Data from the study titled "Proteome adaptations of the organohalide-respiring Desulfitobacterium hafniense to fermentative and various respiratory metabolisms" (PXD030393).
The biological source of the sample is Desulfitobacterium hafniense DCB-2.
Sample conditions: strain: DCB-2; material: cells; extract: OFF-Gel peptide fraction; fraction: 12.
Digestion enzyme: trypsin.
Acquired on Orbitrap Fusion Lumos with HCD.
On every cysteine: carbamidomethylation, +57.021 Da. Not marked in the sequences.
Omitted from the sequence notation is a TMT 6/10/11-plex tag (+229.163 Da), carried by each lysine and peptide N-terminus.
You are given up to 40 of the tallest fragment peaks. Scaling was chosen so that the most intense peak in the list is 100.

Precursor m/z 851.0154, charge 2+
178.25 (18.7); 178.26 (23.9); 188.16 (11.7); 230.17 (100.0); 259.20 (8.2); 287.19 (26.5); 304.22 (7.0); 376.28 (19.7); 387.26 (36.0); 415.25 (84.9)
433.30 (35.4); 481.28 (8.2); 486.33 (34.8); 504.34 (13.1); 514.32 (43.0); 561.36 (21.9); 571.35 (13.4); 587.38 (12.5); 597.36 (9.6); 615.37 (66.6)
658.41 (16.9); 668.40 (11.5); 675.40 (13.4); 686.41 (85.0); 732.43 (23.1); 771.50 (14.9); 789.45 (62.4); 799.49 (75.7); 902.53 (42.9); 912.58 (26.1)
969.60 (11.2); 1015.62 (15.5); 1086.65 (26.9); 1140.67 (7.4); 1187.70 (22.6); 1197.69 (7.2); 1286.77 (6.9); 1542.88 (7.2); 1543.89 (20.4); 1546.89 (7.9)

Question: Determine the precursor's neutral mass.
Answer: Neutral mass = 2 × (m/z − 1.00728) = 1700.016 Da.

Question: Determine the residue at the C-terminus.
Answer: Lysine [K].

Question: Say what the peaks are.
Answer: tag ion at 230.17, b5 at 686.41, b2 at 415.25, b6 at 799.49, b4 at 615.37, y7 at 789.45, b3 at 514.32, y8 at 902.53, a2 at 387.26, y2 at 433.30, a3 at 486.33, y10 at 1086.65, b1 at 287.19, b7 at 912.58, y6 at 732.43, y11 at 1187.70, y4 at 561.36, y1 at 376.28, a5 at 658.41, y9 at 1015.62, a6 at 771.50, y5 at 675.40, y3 at 504.34, a4 at 587.38, b5-H2O at 668.40, b8 at 969.60, b4-H2O at 597.36, a1 at 259.20, b10 at 1140.67, b11 at 1197.69, y12 at 1286.77

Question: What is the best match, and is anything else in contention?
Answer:
#1 GQVTALLGGNGAGK 0.99

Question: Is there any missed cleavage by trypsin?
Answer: None were missed.

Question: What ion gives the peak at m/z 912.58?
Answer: At m/z 912.58 the ion is b7, which denotes the first 7 residues (GQVTALL), charge 1+.

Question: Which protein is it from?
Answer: ABC transporter ATP-binding protein (Dhaf_2604, B8FVC2), residues 37 to 50.